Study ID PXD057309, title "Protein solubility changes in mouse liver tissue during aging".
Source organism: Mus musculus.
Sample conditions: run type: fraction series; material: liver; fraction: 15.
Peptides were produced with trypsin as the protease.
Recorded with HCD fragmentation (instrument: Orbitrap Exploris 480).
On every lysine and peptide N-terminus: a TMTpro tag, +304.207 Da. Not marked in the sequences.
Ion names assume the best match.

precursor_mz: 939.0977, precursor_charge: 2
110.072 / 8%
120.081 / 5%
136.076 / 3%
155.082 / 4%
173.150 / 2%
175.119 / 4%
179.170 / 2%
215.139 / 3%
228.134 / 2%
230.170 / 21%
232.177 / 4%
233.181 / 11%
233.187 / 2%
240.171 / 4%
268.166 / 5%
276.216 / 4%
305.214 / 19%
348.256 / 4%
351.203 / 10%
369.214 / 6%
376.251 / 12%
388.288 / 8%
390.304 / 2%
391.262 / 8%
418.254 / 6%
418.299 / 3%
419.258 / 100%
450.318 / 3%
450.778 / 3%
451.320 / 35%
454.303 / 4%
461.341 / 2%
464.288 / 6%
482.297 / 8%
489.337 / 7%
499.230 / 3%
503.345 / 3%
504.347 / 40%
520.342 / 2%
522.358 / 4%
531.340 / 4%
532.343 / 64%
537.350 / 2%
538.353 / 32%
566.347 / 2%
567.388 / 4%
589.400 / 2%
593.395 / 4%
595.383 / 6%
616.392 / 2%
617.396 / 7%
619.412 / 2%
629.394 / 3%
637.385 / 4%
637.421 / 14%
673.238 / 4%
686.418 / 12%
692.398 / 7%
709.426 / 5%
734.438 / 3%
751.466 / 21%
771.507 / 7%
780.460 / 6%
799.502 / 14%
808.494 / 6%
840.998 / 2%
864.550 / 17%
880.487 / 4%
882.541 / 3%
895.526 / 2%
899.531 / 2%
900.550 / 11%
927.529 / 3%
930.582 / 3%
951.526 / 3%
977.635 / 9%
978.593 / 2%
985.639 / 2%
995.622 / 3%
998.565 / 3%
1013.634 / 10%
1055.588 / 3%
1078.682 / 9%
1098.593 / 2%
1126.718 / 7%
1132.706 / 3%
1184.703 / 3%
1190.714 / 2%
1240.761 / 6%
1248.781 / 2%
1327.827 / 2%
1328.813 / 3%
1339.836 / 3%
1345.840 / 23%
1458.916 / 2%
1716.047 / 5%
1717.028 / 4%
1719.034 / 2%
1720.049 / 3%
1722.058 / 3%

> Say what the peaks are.
451.320 is y1 +K; 538.353 is y2 +S; 637.421 is y3 +V; 751.466 is y4 +N; 864.550 is y5 +L; 977.635 is y6 +L; 1078.682 is y7 +T; 1248.781 is y9 +GI; 1345.840 is y10 +P; 1458.916 is y11 +I; 419.258 is b1 +N; 532.343 is b2 +I; 629.394 is b3 +P; 686.418 is b4 +G; 799.502 is b5 +I; 900.550 is b6 +T; 1013.634 is b7 +L; 1126.718 is b8 +L; 1240.761 is b9 +N; 1339.836 is b10 +V; 520.342 is y2-H2O; 619.412 is y3-H2O; 734.438 is y4-NH3; 1327.827 is y10-H2O; 1328.813 is y10-NH3; 882.541 is b6-H2O; 995.622 is b7-H2O; 391.262 is a1; 504.347 is a2; 771.507 is a5; 985.639 is a7; 930.582 is p-NH3²⁺; 155.082 is int PG; 215.139 is int IT; 228.134 is int LN; 268.166 is int IPG; 369.214 is int PGIT; 482.297 is int PGITL; 595.383 is int PGITLL; 305.214 is intact tag

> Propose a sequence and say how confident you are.
NIPGITLLNVSK - 0.90
Looks chimeric with: ALQYFAGWADK (2+), giving 489.337 is b2; 566.347 is y2; 617.396 is b3; 637.385 is y3; 780.460 is b4; 880.487 is y5; 927.529 is b5; 951.526 is y6; 998.565 is b6; 1055.588 is b7; 1098.593 is y7